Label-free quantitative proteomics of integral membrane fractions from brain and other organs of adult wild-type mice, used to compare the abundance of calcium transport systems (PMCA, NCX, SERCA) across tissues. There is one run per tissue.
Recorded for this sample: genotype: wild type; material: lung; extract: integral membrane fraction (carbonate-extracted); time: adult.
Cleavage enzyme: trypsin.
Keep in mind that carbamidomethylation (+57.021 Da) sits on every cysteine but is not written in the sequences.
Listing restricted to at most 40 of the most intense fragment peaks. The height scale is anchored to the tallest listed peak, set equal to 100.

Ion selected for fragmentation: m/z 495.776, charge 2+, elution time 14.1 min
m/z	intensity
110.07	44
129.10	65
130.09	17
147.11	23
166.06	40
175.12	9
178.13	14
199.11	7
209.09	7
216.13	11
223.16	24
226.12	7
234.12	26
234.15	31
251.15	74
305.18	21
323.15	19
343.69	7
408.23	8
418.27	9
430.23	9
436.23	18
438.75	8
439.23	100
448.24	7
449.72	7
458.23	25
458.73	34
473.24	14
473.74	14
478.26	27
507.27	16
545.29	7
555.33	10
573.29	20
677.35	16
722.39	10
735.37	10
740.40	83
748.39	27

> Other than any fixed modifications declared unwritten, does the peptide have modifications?
None to report.

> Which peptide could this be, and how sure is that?
LHGQHLASK (99%)

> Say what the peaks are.
- 147.11: y1
- 234.15: y2
- 305.18: y3
- 418.27: y4
- 555.33: y5
- 740.40: y7
- 439.23: y8^2
- 251.15: b2
- 436.23: b4
- 573.29: b5
- 343.69: b6^2
- 129.10: y1-H2O
- 130.09: y1-NH3
- 216.13: y2-H2O
- 722.39: y7-H2O
- 430.23: y8-H2O^2
- 223.16: a2
- 408.23: a4
- 545.29: a5
- 323.15: int HGQ
- 110.07: imm. H

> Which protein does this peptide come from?
Torsin-3A (Tor3a, Q9ER38), residues 122 to 130.

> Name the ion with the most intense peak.
m/z 439.23 is y8^2: the last 8 residues (HGQHLASK), charge 2+.